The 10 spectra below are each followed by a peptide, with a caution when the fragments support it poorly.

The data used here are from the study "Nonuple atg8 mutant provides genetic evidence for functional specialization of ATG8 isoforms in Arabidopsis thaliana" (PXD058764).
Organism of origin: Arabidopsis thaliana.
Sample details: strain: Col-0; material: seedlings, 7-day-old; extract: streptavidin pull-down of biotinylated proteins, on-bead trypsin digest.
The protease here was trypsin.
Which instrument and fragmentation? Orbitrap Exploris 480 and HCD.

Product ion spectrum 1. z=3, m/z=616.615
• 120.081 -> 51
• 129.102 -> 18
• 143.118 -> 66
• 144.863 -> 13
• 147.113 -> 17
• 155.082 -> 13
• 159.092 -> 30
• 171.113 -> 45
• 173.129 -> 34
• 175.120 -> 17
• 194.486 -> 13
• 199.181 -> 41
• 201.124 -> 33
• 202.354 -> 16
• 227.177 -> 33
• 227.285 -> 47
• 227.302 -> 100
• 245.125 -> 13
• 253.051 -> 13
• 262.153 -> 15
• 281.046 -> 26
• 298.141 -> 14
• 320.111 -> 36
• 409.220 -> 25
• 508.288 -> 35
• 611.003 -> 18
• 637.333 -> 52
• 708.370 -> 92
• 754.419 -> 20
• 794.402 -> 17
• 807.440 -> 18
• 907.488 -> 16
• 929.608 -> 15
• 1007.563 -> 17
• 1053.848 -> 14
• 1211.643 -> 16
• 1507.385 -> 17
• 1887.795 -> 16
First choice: AVC[+45.9877]MISN[+0.9840]STSVAEVFSR
Reliability: fairly high
Assignments:
120.081 → Imm-F
143.118 → a2
171.113 → b2
173.129 → internal IS-CO
175.120 → y1
201.124 → internal IS
245.125 → y2-NH3
253.051 → internal C[+45.9877]M-CO
262.153 → y2
281.046 → internal C[+45.9877]M
320.111 → b3
409.220 → y3
508.288 → y4
637.333 → y5
708.370 → y6
807.440 → y7

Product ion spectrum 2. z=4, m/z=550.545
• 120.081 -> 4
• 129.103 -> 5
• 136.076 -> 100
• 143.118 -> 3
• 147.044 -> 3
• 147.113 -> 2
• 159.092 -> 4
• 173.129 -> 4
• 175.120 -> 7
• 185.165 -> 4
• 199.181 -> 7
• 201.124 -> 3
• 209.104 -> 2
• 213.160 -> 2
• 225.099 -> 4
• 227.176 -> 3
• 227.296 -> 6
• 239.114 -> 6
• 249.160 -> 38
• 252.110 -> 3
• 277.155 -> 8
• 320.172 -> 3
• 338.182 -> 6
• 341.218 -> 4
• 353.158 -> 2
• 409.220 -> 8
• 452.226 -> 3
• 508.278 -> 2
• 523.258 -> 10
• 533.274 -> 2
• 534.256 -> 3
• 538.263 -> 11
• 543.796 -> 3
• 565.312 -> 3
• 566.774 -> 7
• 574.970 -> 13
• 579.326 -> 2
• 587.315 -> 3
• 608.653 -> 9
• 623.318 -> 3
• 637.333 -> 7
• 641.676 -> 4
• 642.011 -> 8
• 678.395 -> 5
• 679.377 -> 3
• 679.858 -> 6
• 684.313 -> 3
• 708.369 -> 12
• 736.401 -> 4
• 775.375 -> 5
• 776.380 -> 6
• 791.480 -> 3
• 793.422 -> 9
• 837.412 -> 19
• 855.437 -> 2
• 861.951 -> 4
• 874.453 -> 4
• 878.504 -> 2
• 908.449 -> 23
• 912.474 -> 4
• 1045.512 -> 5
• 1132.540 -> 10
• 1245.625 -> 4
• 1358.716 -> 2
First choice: YLVTHNLLISHAEAVEAYR
Reliability: high
Peptide ends: one end was not made by the enzyme
Assignments:
136.076 → Imm-Y
173.129 → internal VT-CO
175.120 → y1
185.165 → internal LV-CO
199.181 → internal LL-CO
201.124 → internal VT
209.104 → internal HA
213.160 → internal LV
225.099 → internal SH
227.176 → internal LL
239.114 → internal TH
249.160 → a2
252.110 → internal HN
277.155 → b2
320.172 → y2-H2O
338.182 → y2
341.218 → internal NLL
353.158 → internal THN
409.220 → y3
452.226 → internal VTHN
523.258 → y9²⁺
538.263 → y4
566.774 → y10²⁺
574.970 → y15³⁺
608.653 → y16³⁺
623.318 → y11²⁺
637.333 → y5
641.676 → y17³⁺
642.011 → y17³⁺ isotope
679.377 → y18³⁺
679.858 → y12²⁺
708.369 → y6
736.401 → y13²⁺
793.422 → y14²⁺
837.412 → y7
861.951 → y15²⁺
908.449 → y8
912.474 → y16²⁺
1045.512 → y9
1132.540 → y10
1245.625 → y11
1358.716 → y12

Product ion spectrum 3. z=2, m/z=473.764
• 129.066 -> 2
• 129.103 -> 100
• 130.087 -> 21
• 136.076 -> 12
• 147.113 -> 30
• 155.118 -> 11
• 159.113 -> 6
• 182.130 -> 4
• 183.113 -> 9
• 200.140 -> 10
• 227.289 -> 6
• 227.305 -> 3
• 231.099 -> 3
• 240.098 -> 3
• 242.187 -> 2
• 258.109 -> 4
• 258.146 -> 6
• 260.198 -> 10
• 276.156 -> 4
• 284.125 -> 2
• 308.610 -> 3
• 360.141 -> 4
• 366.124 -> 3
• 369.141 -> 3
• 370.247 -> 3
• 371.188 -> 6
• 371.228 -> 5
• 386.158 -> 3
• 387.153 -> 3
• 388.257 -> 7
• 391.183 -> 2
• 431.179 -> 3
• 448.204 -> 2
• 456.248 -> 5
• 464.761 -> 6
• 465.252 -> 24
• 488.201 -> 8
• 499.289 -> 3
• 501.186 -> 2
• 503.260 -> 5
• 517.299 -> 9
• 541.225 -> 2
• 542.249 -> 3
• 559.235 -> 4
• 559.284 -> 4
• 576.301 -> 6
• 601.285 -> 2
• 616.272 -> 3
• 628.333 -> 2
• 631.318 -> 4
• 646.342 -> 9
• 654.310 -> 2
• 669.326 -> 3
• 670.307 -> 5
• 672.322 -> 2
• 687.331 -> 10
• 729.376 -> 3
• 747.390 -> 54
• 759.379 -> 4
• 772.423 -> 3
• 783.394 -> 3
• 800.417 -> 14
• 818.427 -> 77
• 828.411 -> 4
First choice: KATEEQLK
Reliability: high
Peptide ends: one end was not made by the enzyme
Assignments:
129.103 → y1-H2O
130.087 → y1-NH3
147.113 → y1
182.130 → b2-H2O
183.113 → b2-NH3
200.140 → b2
231.099 → internal TE
240.098 → internal EQ-H2O
242.187 → y2-H2O
258.109 → internal EQ
260.198 → y2
360.141 → internal TEE
369.141 → internal EEQ-H2O
370.247 → y3-H2O
371.228 → y3-NH3
387.153 → internal EEQ
388.257 → y3
431.179 → internal ATEE
464.761 → p-H2O²⁺
465.252 → p-NH3²⁺
488.201 → internal TEEQ
499.289 → y4-H2O
517.299 → y4
542.249 → b5-NH3
628.333 → y5-H2O
646.342 → y5
669.326 → b6-H2O
670.307 → b6-NH3
687.331 → b6
729.376 → y6-H2O
747.390 → y6
772.423 → a7
783.394 → b7-NH3
800.417 → b7
818.427 → y7

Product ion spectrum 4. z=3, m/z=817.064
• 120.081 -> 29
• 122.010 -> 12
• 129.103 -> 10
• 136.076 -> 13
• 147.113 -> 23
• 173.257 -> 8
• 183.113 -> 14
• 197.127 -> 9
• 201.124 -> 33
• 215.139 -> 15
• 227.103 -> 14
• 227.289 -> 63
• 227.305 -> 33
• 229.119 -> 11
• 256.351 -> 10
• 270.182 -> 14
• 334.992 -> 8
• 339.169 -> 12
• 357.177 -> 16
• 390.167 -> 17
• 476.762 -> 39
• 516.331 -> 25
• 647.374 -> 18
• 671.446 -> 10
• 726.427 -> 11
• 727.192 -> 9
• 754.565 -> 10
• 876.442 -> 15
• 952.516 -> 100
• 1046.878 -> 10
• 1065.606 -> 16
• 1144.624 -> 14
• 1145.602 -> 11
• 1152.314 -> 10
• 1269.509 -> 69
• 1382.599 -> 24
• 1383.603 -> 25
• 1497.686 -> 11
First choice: RVFIMDNC[+45.9877]EDIIPEYLGFVK as its M+2 isotope
Reliability: fairly high
Assignments:
120.081 → Imm-F
129.103 → y1-H2O
136.076 → Imm-Y
147.113 → y1
197.127 → y3²⁺
201.124 → internal DI-CO
227.103 → internal PE
229.119 → internal DI
390.167 → internal PEY
476.762 → y8²⁺
516.331 → b4
647.374 → b5
726.427 → y6
876.442 → b7
952.516 → y8
1065.606 → y9
1269.509 → b10
1382.599 → b11
1383.603 → b11 isotope

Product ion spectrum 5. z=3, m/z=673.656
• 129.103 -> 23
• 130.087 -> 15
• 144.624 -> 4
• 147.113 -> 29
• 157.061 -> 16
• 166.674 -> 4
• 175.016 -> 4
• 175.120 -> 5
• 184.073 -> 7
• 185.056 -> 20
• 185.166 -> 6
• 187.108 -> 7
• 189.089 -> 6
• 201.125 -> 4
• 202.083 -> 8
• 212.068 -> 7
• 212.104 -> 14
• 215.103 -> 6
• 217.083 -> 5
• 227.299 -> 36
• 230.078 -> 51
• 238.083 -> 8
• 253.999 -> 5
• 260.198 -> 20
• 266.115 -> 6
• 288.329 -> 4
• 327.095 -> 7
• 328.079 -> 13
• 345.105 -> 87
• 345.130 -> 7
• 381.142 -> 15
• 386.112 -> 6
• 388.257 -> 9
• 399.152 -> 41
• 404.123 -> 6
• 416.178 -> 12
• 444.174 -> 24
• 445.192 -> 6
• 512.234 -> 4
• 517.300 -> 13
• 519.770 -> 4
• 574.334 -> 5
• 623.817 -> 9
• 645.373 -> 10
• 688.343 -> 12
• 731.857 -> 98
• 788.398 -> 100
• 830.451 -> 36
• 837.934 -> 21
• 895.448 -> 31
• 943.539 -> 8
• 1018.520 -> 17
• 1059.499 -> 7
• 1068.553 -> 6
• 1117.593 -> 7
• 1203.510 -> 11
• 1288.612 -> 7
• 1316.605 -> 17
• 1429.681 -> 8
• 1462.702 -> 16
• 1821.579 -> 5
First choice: N[+0.9840]NDVISEEVTERDEGALK
Reliability: low
Alternative assignments: NN[+0.9840]DVISEEVTERDEGALK (low)
Same sequence; the site is what is uncertain.
Assignments, assuming the first:
129.103 → y1-H2O
130.087 → y1-NH3
147.113 → y1
187.108 → internal DV-CO
189.089 → internal SE-CO
201.125 → internal IS
202.083 → a2
212.068 → b2-H2O
215.103 → internal DV
217.083 → internal SE
230.078 → b2
260.198 → y2
327.095 → b3-H2O
328.079 → b3-NH3
345.105 → b3
388.257 → y4
416.178 → a4
444.174 → b4
445.192 → internal SEEV
517.300 → y5
623.817 → y11²⁺
688.343 → y12²⁺
731.857 → y13²⁺
788.398 → y14²⁺
837.934 → y15²⁺
895.448 → y16²⁺
1018.520 → y9
1117.593 → y10
1462.702 → y13

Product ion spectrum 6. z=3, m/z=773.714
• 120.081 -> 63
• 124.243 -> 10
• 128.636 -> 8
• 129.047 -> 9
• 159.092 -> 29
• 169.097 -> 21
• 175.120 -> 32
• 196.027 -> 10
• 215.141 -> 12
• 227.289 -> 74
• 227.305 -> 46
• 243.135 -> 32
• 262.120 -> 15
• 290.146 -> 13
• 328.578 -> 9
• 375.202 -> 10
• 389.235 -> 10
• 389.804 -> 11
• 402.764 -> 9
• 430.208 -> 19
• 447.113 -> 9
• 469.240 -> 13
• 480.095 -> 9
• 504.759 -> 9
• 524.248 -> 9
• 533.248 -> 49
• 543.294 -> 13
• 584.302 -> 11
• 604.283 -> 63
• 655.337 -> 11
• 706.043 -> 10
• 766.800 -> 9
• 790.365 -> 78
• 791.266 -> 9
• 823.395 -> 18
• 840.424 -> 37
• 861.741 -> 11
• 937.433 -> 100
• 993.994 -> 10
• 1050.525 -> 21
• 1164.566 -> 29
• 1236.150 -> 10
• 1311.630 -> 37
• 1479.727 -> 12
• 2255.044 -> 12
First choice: LELNNAANPAFNLFWAGWDR
Reliability: high
Peptide ends: one end was not made by the enzyme
Assignments:
120.081 → Imm-F
159.092 → Imm-W
169.097 → internal PA
175.120 → y1
215.141 → a2
243.135 → b2
262.120 → internal FN
290.146 → y2
375.202 → internal FNL
430.208 → internal NPAF
533.248 → y4
543.294 → internal PAFNL
584.302 → b5
604.283 → y5
655.337 → b6
790.365 → y6
823.395 → b8-NH3
840.424 → b8
937.433 → y7
1050.525 → y8
1164.566 → y9
1311.630 → y10
1479.727 → y12

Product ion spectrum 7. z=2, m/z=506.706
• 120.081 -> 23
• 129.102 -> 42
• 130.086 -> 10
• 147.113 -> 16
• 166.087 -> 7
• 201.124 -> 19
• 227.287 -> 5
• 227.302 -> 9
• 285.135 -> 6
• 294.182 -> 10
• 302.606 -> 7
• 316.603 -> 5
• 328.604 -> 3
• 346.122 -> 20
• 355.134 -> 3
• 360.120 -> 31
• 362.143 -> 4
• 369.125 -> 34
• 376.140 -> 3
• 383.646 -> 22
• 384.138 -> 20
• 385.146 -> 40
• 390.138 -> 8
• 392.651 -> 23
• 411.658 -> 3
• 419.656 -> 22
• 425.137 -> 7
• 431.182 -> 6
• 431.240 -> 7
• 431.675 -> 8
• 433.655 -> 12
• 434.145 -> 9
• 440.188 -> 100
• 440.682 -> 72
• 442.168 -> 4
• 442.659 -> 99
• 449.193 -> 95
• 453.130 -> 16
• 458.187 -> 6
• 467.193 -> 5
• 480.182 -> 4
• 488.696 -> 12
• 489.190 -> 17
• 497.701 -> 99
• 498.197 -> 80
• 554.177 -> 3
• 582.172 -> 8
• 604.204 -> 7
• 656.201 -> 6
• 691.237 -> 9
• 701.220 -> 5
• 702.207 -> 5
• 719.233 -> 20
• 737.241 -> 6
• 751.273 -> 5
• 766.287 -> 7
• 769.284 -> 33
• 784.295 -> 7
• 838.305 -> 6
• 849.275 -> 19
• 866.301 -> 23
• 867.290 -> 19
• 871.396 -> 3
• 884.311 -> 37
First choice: DLGEEHFK + a calcium ion in place of two protons (+37.947 Da) (site open)
Reliability: fairly high
Assignments:
120.081 → Imm-F
129.102 → y1-H2O
130.086 → y1-NH3
147.113 → y1
201.124 → a2
285.135 → internal HF
294.182 → y2
355.134 → y5-H2O²⁺
360.120 → b6²⁺
383.646 → y6-H2O²⁺
384.138 → y6-NH3²⁺
392.651 → y6²⁺
425.137 → a4
431.240 → y3
433.655 → b7²⁺
440.188 → y7-H2O²⁺
440.682 → y7-NH3²⁺
449.193 → y7²⁺
453.130 → b4
497.701 → p-H2O²⁺
498.197 → p-NH3²⁺
554.177 → a5
582.172 → b5
691.237 → a6
701.220 → b6-H2O
719.233 → b6
766.287 → y6-H2O
784.295 → y6
838.305 → a7
866.301 → b7

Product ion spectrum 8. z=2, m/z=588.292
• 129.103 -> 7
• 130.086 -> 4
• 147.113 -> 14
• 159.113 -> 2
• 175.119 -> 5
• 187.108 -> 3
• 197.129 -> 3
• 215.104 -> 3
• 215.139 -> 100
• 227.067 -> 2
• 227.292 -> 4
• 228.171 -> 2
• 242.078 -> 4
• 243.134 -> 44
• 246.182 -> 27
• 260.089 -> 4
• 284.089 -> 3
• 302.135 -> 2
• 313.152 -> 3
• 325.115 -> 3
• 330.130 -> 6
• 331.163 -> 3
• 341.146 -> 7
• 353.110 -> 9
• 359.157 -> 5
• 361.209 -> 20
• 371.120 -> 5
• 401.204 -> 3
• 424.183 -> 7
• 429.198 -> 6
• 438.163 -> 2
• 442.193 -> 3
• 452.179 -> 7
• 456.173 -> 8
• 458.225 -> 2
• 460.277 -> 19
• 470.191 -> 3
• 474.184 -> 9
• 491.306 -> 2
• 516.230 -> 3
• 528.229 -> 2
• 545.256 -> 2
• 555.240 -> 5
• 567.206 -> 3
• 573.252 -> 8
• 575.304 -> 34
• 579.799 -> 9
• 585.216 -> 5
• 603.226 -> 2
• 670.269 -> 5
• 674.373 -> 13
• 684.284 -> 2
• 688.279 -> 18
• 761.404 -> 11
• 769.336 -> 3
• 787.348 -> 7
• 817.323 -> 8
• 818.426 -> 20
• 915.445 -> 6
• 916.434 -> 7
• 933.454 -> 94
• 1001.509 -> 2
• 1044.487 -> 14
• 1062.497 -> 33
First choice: IEN[+0.9840]GSVDVDVK
Reliability: high
Assignments:
129.103 → y1-H2O
130.086 → y1-NH3
147.113 → y1
159.113 → internal SV-CO
187.108 → internal SV
215.104 → internal VD
215.139 → a2
228.171 → y2-H2O
242.078 → internal N[+0.9840]GS-H2O
243.134 → b2
246.182 → y2
260.089 → internal N[+0.9840]GS
302.135 → internal SVD
330.130 → internal DVD
359.157 → internal N[+0.9840]GSV
361.209 → y3
401.204 → y8-NH3²⁺
429.198 → internal VDVD
458.225 → y9-H2O²⁺
460.277 → y4
575.304 → y5
674.373 → y6
761.404 → y7
818.426 → y8
915.445 → y9-H2O
916.434 → y9-NH3
933.454 → y9
1044.487 → y10-H2O
1062.497 → y10

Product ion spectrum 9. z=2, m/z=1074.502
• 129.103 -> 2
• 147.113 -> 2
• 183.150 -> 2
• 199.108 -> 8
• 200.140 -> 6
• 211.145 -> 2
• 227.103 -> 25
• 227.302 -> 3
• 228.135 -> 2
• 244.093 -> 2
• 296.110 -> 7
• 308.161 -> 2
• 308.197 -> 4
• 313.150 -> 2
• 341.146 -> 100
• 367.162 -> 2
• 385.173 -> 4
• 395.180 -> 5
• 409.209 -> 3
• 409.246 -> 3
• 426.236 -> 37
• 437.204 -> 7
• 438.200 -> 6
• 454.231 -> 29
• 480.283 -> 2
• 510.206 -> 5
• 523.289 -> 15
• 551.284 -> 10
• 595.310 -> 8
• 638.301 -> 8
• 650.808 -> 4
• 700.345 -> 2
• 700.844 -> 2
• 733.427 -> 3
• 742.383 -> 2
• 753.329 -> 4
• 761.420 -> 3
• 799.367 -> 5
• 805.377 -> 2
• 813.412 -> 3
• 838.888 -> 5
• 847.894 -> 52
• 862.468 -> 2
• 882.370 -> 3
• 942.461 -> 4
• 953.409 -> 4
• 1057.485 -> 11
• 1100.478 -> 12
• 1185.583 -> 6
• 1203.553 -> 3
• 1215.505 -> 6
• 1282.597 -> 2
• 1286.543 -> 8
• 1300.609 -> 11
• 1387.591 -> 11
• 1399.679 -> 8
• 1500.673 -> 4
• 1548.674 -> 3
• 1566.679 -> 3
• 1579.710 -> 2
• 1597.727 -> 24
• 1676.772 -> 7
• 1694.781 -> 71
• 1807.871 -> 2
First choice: PENLPPLTADFAEDKDVC[+45.9877]K
Reliability: high
Peptide ends: one end was not made by the enzyme
Assignments:
129.103 → y1-H2O
147.113 → y1
183.150 → internal LP-CO
199.108 → a2
200.140 → internal NL-CO
211.145 → internal LP
227.103 → b2
228.135 → internal NL
244.093 → internal EN
296.110 → y2
308.197 → internal LPP
313.150 → a3
341.146 → b3
395.180 → y3
409.246 → internal PPLT
426.236 → a4
437.204 → b4-NH3
454.231 → b4
480.283 → internal PPLTA
510.206 → y4
523.289 → a5
551.284 → b5
595.310 → internal PPLTAD
638.301 → y5
733.427 → a7
753.329 → y6
761.420 → b7
799.367 → y14²⁺
838.888 → y15-H2O²⁺
847.894 → y15²⁺
862.468 → b8
882.370 → y7
953.409 → y8
1100.478 → y9
1215.505 → y10
1286.543 → y11
1387.591 → y12
1500.673 → y13
1579.710 → y14-H2O
1597.727 → y14
1676.772 → y15-H2O
1694.781 → y15
1807.871 → y16

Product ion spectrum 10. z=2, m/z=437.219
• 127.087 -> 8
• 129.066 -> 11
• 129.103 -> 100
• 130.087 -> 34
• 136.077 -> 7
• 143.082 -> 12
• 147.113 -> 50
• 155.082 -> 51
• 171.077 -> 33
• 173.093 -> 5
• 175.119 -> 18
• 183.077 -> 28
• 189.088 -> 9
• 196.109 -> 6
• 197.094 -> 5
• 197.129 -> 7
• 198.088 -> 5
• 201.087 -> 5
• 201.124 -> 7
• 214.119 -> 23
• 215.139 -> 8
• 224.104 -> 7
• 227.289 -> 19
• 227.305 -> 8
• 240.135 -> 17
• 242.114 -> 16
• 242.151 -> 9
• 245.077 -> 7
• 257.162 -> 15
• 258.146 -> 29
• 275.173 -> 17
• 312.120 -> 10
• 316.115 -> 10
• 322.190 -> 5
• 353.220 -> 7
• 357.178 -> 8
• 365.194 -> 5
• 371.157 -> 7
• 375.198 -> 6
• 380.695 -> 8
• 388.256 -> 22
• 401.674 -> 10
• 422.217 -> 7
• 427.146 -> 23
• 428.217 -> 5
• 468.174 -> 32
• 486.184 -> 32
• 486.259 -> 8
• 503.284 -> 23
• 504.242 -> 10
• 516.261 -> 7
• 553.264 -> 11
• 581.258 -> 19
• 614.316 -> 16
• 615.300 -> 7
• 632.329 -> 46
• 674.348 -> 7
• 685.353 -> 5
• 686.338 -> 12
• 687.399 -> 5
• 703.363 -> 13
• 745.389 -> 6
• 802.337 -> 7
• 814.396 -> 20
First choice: ST[-18.0106]AEDLQK
Reliability: low
Alternative assignments: S[-18.0106]TAEDLQK (very low)
Same sequence; the site is what is uncertain.
Assignments, assuming the first:
127.087 → internal T[-18.0106]A-CO
129.103 → y1-H2O
130.087 → y1-NH3
143.082 → a2
147.113 → y1
155.082 → internal T[-18.0106]A
171.077 → b2
173.093 → internal AE-CO
183.077 → internal AE-H2O
201.087 → internal AE
214.119 → a3
224.104 → b3-H2O
242.114 → b3
242.151 → internal LQ
245.077 → internal ED
257.162 → y2-H2O
258.146 → y2-NH3
275.173 → y2
316.115 → internal AED
357.178 → internal DLQ
371.157 → b4
388.256 → y3
428.217 → p-H2O²⁺
468.174 → b5-H2O
486.184 → b5
486.259 → y4-NH3
503.284 → y4
581.258 → b6-H2O
614.316 → y5-H2O
615.300 → y5-NH3
632.329 → y5
685.353 → y6-H2O
686.338 → y6-NH3
703.363 → y6